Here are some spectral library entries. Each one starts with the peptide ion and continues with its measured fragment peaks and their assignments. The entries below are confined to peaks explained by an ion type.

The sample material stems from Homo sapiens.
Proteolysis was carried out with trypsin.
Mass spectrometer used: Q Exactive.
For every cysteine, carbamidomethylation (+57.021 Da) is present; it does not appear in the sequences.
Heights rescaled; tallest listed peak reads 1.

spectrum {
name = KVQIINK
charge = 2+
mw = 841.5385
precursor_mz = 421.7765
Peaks
MZ 101.072 INT 0.06 imm(Q),
MZ 101.108 INT 0.06 a1,
MZ 129.103 INT 1.00 y1-H2O,
MZ 130.087 INT 0.12 y1-NH3,
MZ 147.113 INT 0.17 y1,
MZ 210.161 INT 0.03 b2-H2O,
MZ 211.145 INT 0.03 b2-NH3,
MZ 214.156 INT 0.06 int. QI-CO,
MZ 228.135 INT 0.16 int. VQ,
MZ 242.150 INT 0.08 int. QI,
MZ 243.147 INT 0.03 y2-H2O,
MZ 244.130 INT 0.10 y2-NH3,
MZ 261.156 INT 0.28 y2,
MZ 338.218 INT 0.04 b3-H2O,
MZ 339.202 INT 0.08 b3-NH3,
MZ 341.219 INT 0.12 int. VQI,
MZ 355.235 INT 0.03 int. QII,
MZ 356.230 INT 0.04 b3,
MZ 374.241 INT 0.11 y3,
MZ 413.263 INT 0.06 precursor-NH3(2+),
MZ 441.320 INT 0.04 a4,
MZ 452.292 INT 0.04 b4-NH3,
MZ 469.316 INT 0.09 b4,
MZ 487.326 INT 0.07 y4,
MZ 554.404 INT 0.03 a5,
MZ 582.399 INT 0.05 b5,
MZ 598.360 INT 0.08 y5-NH3,
MZ 615.384 INT 0.15 y5,
MZ 697.426 INT 0.04 y6-NH3,
MZ 714.450 INT 0.14 y6
}
Chance of being right: 99%

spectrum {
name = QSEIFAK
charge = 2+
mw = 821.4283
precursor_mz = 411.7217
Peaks
MZ 101.071 INT 0.20 a1,
MZ 102.055 INT 0.42 imm(E),
MZ 120.081 INT 0.59 imm(F),
MZ 129.102 INT 0.73 y1-H2O,
MZ 130.086 INT 0.62 y1-NH3,
MZ 147.113 INT 1.00 y1,
MZ 191.117 INT 0.11 int. FA-CO,
MZ 198.087 INT 0.22 b2-H2O,
MZ 199.071 INT 0.25 b2-NH3,
MZ 200.139 INT 0.16 y2-H2O,
MZ 217.081 INT 0.12 int. SE,
MZ 218.149 INT 0.88 y2,
MZ 219.112 INT 0.08 int. FA,
MZ 327.129 INT 0.34 b3-H2O,
MZ 328.111 INT 0.16 b3-NH3,
MZ 330.163 INT 0.08 int. SEI,
MZ 365.218 INT 0.96 y3,
MZ 402.715 INT 0.57 precursor-H2O(2+),
MZ 440.213 INT 0.41 b4-H2O,
MZ 478.301 INT 0.34 y4,
MZ 587.281 INT 0.27 b5-H2O,
MZ 589.334 INT 0.18 y5-H2O,
MZ 607.344 INT 0.19 y5,
MZ 658.317 INT 0.10 b6-H2O,
MZ 694.374 INT 0.16 y6
}
Chance of being right: 95%

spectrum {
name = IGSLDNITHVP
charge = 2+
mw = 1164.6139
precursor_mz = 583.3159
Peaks
MZ 110.072 INT 0.93 imm(H),
MZ 116.071 INT 1.00 y1,
MZ 143.118 INT 0.30 a2,
MZ 171.113 INT 0.82 b2,
MZ 173.129 INT 0.51 int. SL-CO,
MZ 201.124 INT 0.21 int. SL,
MZ 209.141 INT 0.30 int. HV-CO,
MZ 215.140 INT 0.25 y2,
MZ 237.135 INT 0.52 int. HV,
MZ 239.114 INT 0.25 int. TH,
MZ 240.135 INT 0.34 b3-H2O,
MZ 258.145 INT 0.57 b3,
MZ 338.183 INT 0.40 int. THV,
MZ 352.198 INT 0.21 y3,
MZ 453.249 INT 0.21 y4,
MZ 466.243 INT 0.13 int. NITH,
MZ 467.244 INT 0.18 b9-H2O(2+),
MZ 795.401 INT 0.19 y7,
MZ 951.484 INT 0.22 b9,
MZ 1052.538 INT 0.22 y10
}
Chance of being right: 99%